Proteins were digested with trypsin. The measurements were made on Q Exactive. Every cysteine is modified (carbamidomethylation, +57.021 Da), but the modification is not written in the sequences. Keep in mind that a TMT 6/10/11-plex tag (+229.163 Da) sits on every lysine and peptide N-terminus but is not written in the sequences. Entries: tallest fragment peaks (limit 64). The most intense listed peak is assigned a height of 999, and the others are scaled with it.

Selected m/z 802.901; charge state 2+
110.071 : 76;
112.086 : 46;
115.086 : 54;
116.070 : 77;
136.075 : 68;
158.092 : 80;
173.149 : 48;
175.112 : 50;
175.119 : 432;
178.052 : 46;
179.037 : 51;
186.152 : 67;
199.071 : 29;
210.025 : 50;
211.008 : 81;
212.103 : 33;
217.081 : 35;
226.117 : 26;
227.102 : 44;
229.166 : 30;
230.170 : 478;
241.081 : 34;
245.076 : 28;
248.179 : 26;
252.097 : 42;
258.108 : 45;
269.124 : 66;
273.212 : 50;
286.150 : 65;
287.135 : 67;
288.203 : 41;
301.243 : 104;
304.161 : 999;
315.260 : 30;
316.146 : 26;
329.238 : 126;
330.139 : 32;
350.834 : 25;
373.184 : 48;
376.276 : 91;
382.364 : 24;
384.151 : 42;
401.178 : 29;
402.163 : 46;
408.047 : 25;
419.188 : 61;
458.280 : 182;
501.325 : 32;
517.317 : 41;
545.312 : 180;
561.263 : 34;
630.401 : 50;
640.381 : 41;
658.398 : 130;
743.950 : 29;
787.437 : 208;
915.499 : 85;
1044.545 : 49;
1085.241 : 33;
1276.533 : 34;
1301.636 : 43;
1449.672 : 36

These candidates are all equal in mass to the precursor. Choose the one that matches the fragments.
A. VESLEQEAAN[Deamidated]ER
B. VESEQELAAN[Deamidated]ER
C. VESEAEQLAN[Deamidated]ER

A, namely VESLEQEAAN[Deamidated]ER. Per candidate, the matched b and y ions number 12 for A, 9 for B and 7 for C.

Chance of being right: 99%
Fragment annotation: y1+ at 175.119, y2+ at 304.161, y3+ at 419.188, y5+ at 561.263, b1+ at 329.238, b2+ at 458.280, b3+ at 545.312, b4+ at 658.398, b5+ at 787.437, b6+ at 915.499, b7+ at 1044.545, b10+ at 1301.636, y1-NH3+ at 158.092, y2-H2O+ at 286.150, y2-NH3+ at 287.135, y3-H2O+ at 401.178, y3-NH3+ at 402.163, b4-H2O+ at 640.381, a1+ at 301.243, a3+ at 517.317, a4+ at 630.401, ES-H2O internal at 199.071, ES internal at 217.081, N[Deamidated]E internal at 245.076, EQ internal at 258.108, Imm-R-NH3 at 112.086, intact tag at 230.170